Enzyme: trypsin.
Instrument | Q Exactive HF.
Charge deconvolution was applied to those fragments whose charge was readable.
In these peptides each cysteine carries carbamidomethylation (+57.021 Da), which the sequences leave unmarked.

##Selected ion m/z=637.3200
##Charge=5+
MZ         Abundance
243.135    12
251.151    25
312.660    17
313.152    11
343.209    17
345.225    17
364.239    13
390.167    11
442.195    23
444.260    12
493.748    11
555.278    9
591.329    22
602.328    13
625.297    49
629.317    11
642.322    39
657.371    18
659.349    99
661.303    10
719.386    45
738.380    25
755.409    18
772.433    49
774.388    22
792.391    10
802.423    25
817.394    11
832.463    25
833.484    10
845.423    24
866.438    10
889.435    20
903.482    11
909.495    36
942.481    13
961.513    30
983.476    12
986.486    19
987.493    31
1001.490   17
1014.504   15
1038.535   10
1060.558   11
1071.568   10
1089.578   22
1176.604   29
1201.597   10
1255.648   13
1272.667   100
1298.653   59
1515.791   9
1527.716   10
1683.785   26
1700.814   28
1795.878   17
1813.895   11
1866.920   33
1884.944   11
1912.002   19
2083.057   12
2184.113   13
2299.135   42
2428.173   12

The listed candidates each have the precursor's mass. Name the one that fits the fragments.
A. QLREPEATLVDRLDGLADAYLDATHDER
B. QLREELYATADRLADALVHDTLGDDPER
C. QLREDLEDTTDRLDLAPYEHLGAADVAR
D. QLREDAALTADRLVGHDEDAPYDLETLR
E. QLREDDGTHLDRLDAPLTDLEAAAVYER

Answer: C
Looking at matched b and y ions, we get 0 for A, 0 for B, 17 for C, 1 for D and 2 for E.

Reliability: 99%
Annotation:
mz,ion
659.35,y7
1298.65,y12
772.43,y8
625.30,b5-17
2299.14,y21
642.32,b5
909.50,y9
1866.92,b16-18
1700.81,b14
1683.79,b14-17
251.15,internal HL
738.38,b6-17
755.41,b6
345.23,y3
1795.88,b15-18
312.66,b5-18(2+)
2184.11,y20
602.33,y6
243.14,internal LE
2083.06,y19
2428.17,y22
1813.90,b15
390.17,internal PYE
313.15,b5-17(2+)
1884.94,b16
1201.60,y11
1038.54,y10
866.44,b7-18